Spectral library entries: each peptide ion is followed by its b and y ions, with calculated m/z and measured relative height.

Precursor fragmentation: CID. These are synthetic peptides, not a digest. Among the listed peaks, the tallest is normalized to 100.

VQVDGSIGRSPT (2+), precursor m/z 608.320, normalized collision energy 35
<pre>
[548.791,100.0] (b11(2+))
[988.506,21.0] (y10)
[889.437,17.0] (y9)
[517.273,16.0] (y5)
[494.757,12.0] (y10(2+))
[228.134,10.0] (b2)
[586.283,9.0] (b6)
[999.522,8.0] (b10)
[774.410,7.0] (y8)
[912.490,7.0] (b9)
[1096.575,7.0] (b11)
[217.118,6.0] (y2)
[630.357,6.0] (y6)
[699.367,5.0] (b7)
[327.203,4.0] (b3)
[558.786,4.0] (y11(2+))
[717.389,4.0] (y7)
[442.230,3.0] (b4)
[460.251,3.0] (y4)
[499.251,3.0] (b5)
[304.150,2.0] (y3)
[315.682,1.0] (y6(2+))
</pre>

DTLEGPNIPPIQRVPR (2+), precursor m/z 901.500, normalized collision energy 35
<pre>
[843.986,100.0] (y15(2+))
[672.399,68.0] (y12(2+))
[962.589,12.0] (y8)
[840.410,5.0] (b8)
[481.798,4.0] (y8(2+))
[643.888,3.0] (y11(2+))
[793.462,3.0] (y14(2+))
[865.537,3.0] (y7)
[1530.828,3.0] (b14)
[538.340,2.0] (y9(2+))
[736.920,2.0] (y13(2+))
[595.362,1.0] (y10(2+))
[655.400,1.0] (y5)
[727.326,1.0] (b7)
[814.444,1.0] (b15(2+))
[1431.759,1.0] (b13)
</pre>

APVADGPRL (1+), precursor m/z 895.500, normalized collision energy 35
<pre>
[442.277,100.0] (y4)
[764.405,6.0] (b8)
[727.410,2.0] (y7)
[385.256,1.0] (y3)
</pre>

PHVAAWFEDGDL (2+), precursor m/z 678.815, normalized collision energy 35
<pre>
[613.267,100.0] (b11(2+))
[662.341,67.0] (b6)
[695.288,44.0] (y6)
[809.409,32.0] (b7)
[938.452,27.0] (b8)
[476.262,24.0] (b5)
[881.368,20.0] (y7)
[548.220,18.0] (y5)
[1053.479,12.0] (b9)
[527.243,10.0] (b9(2+))
[405.224,8.0] (b4)
[419.177,8.0] (y4)
[1225.527,8.0] (b11)
[235.119,7.0] (b2)
[952.405,6.0] (y8)
[1110.500,6.0] (b10)
[555.754,5.0] (b10(2+))
[334.187,4.0] (b3)
[247.129,3.0] (y2)
[469.730,3.0] (b8(2+))
[1023.442,3.0] (y9)
[304.150,2.0] (y3)
[630.288,2.0] (y11(2+))
[1122.510,2.0] (y10)
</pre>

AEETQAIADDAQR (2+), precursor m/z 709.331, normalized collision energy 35
<pre>
[675.306,100.0] (y6)
[743.357,45.0] (b7)
[788.390,45.0] (y7)
[859.427,39.0] (y8)
[604.269,38.0] (y5)
[673.813,25.0] (y12(2+))
[630.273,24.0] (b6)
[814.394,20.0] (b8)
[559.236,16.0] (b5)
[1088.533,13.0] (y10)
[489.242,12.0] (y4)
[987.485,12.0] (y9)
[494.246,9.0] (y9(2+))
[929.421,8.0] (b9)
[1243.544,8.0] (b12)
[1115.485,7.0] (b11)
[374.215,6.0] (y3)
[431.177,6.0] (b4)
[609.291,6.0] (y11(2+))
[330.130,4.0] (b3)
[1044.448,4.0] (b10)
[303.178,3.0] (y2)
[544.770,3.0] (y10(2+))
[430.217,2.0] (y8(2+))
[1217.576,2.0] (y11)
</pre>

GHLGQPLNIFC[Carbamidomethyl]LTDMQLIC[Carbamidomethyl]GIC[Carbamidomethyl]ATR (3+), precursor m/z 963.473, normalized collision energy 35
<pre>
[1191.597,100.0] (y10)
[837.371,75.0] (y7)
[1026.524,66.0] (b18(2+))
[1106.539,49.0] (b19(2+))
[677.340,43.0] (y6)
[950.455,43.0] (y8)
[507.234,42.0] (y4)
[1271.607,31.0] (b22(2+))
[913.440,29.0] (b16(2+))
[1357.650,26.0] (b24(2+))
[1063.539,22.0] (y9)
[1135.050,16.0] (b20(2+))
[930.516,14.0] (b9)
[849.411,13.0] (b15(2+))
[1307.126,12.0] (b23(2+))
[1322.638,11.0] (y11)
[620.318,9.0] (y5)
[1198.583,8.0] (y20(2+))
[769.860,7.0] (y13(2+))
[817.432,7.0] (b8)
[906.417,7.0] (y15(2+))
[347.204,5.0] (y3)
[493.252,5.0] (b5)
[726.377,5.0] (b13(2+))
[969.982,5.0] (b17(2+))
[1077.584,5.0] (b10)
[1262.613,5.0] (y21(2+))
[703.389,4.0] (b7)
[1237.615,4.0] (b11)
[1437.665,4.0] (y12)
[1538.712,4.0] (y13)
[619.311,3.0] (b11(2+))
[783.890,3.0] (b14(2+))
[826.402,3.0] (y14(2+))
[1036.493,3.0] (y17(2+))
[1093.515,3.0] (y18(2+))
[1350.699,3.0] (b12)
[1566.773,3.0] (b14)
[339.174,2.0] (y6(2+))
[409.219,2.0] (b8(2+))
[475.731,2.0] (y8(2+))
[532.273,2.0] (y9(2+))
[539.296,2.0] (b10(2+))
[675.853,2.0] (b12(2+))
[719.336,2.0] (y12(2+))
[979.951,2.0] (y16(2+))
[1347.665,2.0] (y23(2+))
[1451.746,2.0] (b13)
[276.167,1.0] (y2)
[465.761,1.0] (b9(2+))
[590.305,1.0] (b6)
[596.302,1.0] (y10(2+))
[1291.123,1.0] (y22(2+))
[1697.814,1.0] (b15)
</pre>

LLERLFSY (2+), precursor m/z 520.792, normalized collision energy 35
<pre>
[772.472,100.0] (b6)
[814.409,79.0] (y6)
[269.113,64.0] (y2)
[859.504,54.0] (b7)
[182.081,32.0] (y1)
[625.403,27.0] (b5)
[227.175,26.0] (b2)
[416.182,23.0] (y3)
[512.319,23.0] (b4)
[430.255,13.0] (b7(2+))
[685.367,10.0] (y5)
[927.493,6.0] (y7)
[356.218,3.0] (b3)
[407.708,3.0] (y6(2+))
[464.250,3.0] (y7(2+))
[386.739,2.0] (b6(2+))
[529.266,2.0] (y4)
</pre>

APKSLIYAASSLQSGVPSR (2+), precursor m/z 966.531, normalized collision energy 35
<pre>
[359.204,100.0] (y3)
[1089.594,86.0] (b11)
[915.530,66.0] (b9)
[1573.858,64.0] (b16)
[844.493,60.0] (b8)
[1322.670,58.0] (y13)
[1088.569,56.0] (y11)
[1017.532,52.0] (y10)
[930.500,48.0] (y9)
[1159.607,46.0] (y12)
[602.326,44.0] (y6)
[610.392,44.0] (b6)
[773.456,42.0] (b7)
[730.384,40.0] (y7)
[774.923,38.0] (y15(2+))
[843.468,30.0] (y8)
[1002.562,28.0] (b10)
[1202.678,20.0] (b12)
[515.294,18.0] (y5)
[882.486,18.0] (y17(2+))
[1330.737,16.0] (b13)
[1435.754,16.0] (y14)
[497.308,12.0] (b5)
[1417.769,12.0] (b14)
[458.272,8.0] (y4)
[835.959,8.0] (b17(2+))
[818.439,6.0] (y16(2+))
[879.475,6.0] (b18(2+))
[1474.790,6.0] (b15)
[665.872,4.0] (b13(2+))
[709.388,4.0] (b14(2+))
[718.381,4.0] (y14(2+))
[737.899,4.0] (b15(2+))
[787.433,4.0] (b16(2+))
[1635.870,4.0] (y16)
[297.192,2.0] (b3)
[384.224,2.0] (b4)
[544.788,2.0] (y11(2+))
[545.301,2.0] (b11(2+))
[601.843,2.0] (b12(2+))
[661.839,2.0] (y13(2+))
[1548.838,2.0] (y15)
[1670.911,2.0] (b17)
</pre>

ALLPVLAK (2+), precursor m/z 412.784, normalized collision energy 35
<pre>
[640.439,100.0] (y6)
[527.355,71.0] (y5)
[185.128,38.0] (b2)
[298.213,33.0] (b3)
[320.723,17.0] (y6(2+))
[678.455,1.0] (b7)
</pre>

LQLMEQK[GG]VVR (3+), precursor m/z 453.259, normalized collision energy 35
<pre>
[558.813,100.0] (y8(2+))
[242.150,25.0] (b2)
[502.271,21.0] (y7(2+))
[615.317,18.0] (b5)
[373.256,17.0] (y3)
[622.843,10.0] (y9(2+))
[274.187,9.0] (y2)
[355.234,7.0] (b3)
[175.119,6.0] (y1)
[436.751,6.0] (y6(2+))
[493.260,4.0] (b7(2+))
[486.274,3.0] (b4)
[743.376,3.0] (b6)
[872.495,3.0] (y6)
</pre>

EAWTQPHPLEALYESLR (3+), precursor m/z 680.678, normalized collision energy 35
<pre>
[713.325,100.0] (b6)
[827.433,62.0] (y14(2+))
[776.910,55.0] (y13(2+))
[920.473,34.0] (y15(2+))
[667.341,25.0] (y5)
[768.878,15.0] (b13(2+))
[616.273,13.0] (b5)
[664.354,13.0] (y11(2+))
[504.278,12.0] (y4)
[1190.642,10.0] (y10)
[375.235,6.0] (y3)
[595.824,6.0] (y10(2+))
[780.425,5.0] (y6)
[851.462,5.0] (y7)
[334.174,4.0] (y5(2+))
[630.804,4.0] (b11(2+))
[288.203,3.0] (y2)
[387.166,3.0] (b3)
[488.214,3.0] (b4)
[833.399,3.0] (b14(2+))
[390.716,2.0] (y6(2+))
[426.235,2.0] (y7(2+))
[530.764,2.0] (b9(2+))
[595.285,2.0] (b10(2+))
[850.384,2.0] (b7)
[947.437,2.0] (b8)
[980.505,2.0] (y8)
[425.696,1.0] (b7(2+))
[490.756,1.0] (y8(2+))
[876.915,1.0] (b15(2+))
[955.992,1.0] (y16(2+))
</pre>

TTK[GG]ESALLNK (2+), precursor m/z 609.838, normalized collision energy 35
<pre>
[508.790,100.0] (y8(2+))
[774.436,39.0] (y7)
[645.393,29.0] (y6)
[559.314,19.0] (y9(2+))
[374.240,18.0] (y3)
[958.520,18.0] (b8)
[445.241,16.0] (b3)
[261.156,15.0] (y2)
[845.436,14.0] (b7)
[1016.573,14.0] (y8)
[487.324,13.0] (y4)
[558.361,11.0] (y5)
[574.283,11.0] (b4)
[732.352,6.0] (b6)
[1072.563,6.0] (b9)
[661.315,3.0] (b5)
[203.103,2.0] (b2)
</pre>

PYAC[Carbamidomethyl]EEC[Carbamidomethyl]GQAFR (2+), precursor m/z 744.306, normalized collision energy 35
<pre>
[1227.488,100.0] (y10)
[1156.451,62.0] (y9)
[867.378,48.0] (y7)
[996.420,40.0] (y8)
[738.335,33.0] (y6)
[578.305,29.0] (y5)
[393.224,21.0] (y3)
[261.123,19.0] (b2)
[332.160,18.0] (b3)
[621.234,15.0] (b5)
[695.779,13.0] (y11(2+))
[1313.493,13.0] (b11)
[322.187,12.0] (y2)
[1095.387,12.0] (b9)
[1166.424,11.0] (b10)
[1390.551,11.0] (y11)
[492.191,10.0] (b4)
[910.307,9.0] (b7)
[521.283,6.0] (y4)
[614.248,3.0] (y10(2+))
[967.328,3.0] (b8)
[750.276,2.0] (b6)
</pre>